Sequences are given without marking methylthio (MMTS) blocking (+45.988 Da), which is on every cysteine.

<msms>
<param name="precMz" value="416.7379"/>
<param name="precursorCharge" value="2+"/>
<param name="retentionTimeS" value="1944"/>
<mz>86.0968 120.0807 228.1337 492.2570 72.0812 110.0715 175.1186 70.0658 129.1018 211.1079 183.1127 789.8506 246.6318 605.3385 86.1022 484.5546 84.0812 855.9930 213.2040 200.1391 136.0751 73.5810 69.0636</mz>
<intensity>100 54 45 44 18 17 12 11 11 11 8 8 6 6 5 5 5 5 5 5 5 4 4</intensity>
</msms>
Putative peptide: INIPGYR
Posterior probability: 85%
Mods: none | Chemical formula: C38H61N11O10 | Calculated monoisotopic mass: 831.4603 Da | Intensity explained: 62% | Bond coverage: 3 of 6 | Source protein: Uncharacterized protein LOC103524647 isoform X1 (LOC103524647, A0A1S3DUM4) | Position in protein: 99-105
Labelled peaks:
ion	m/z
Imm-P	70.07
Imm-L/I	86.10
Imm-Y	136.08
y1	175.12
a2	200.14
b2-NH3	211.11
b2	228.13
y4++	246.63
y4	492.26
y5	605.34

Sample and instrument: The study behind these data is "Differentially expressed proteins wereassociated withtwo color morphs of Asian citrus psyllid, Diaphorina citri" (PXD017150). In terms of species, the sample is from Diaphorina citri. The study compares protein profiles of blue and non-blue (gray and yellow) color morphs of the Asian citrus psyllid, which differ in flight capacity and in how efficiently they transmit the Huanglongbing-associated bacterium. It also asks how infection with that bacterium changes the abundance of immunity-related proteins in each morph. Protein digestion was performed with trypsin. Spectra from Q Exactive.